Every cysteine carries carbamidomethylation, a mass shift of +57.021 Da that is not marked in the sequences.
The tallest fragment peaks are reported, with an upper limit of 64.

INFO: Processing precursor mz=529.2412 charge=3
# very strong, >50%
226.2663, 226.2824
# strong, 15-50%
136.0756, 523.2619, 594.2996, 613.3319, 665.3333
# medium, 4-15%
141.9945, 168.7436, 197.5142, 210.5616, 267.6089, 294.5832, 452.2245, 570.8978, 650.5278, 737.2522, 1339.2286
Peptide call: SDNAM(ox)MAALAAAGYGR (45%); alternatively SDNAMM(ox)AALAAAGYGR (45%)
Protein's organism: Chlamydomonas reinhardtii
Measured neutral mass: 1584.702 Da
Matched peaks, assuming the first:
y5 523.2619
y6 594.2996
Imm-Y 136.0756
y7 665.3333
y4 452.2245
b7 737.2522

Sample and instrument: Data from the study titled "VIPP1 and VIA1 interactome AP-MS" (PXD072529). Species listed for the study: Synechocystis sp. PCC 6803 and Chlamydomonas reinhardtii. The study identifies interaction partners of the chloroplast protein VIA1 and the thylakoid remodelling factor VIPP1, using FLAG and anti-VIPP1 co-immunoprecipitation with mass spectrometry in Chlamydomonas reinhardtii under standard and high light, in wild type and via1 backgrounds, with bead-only or untagged controls. A FLAG IP of a tagged VIA1 ortholog in Synechocystis sp. PCC 6803 tests conservation. Recorded for this sample: extract: co-immunoprecipitation eluate, in-gel trypsin digest. The proteins had been digested by trypsin. Fragmentation = HCD.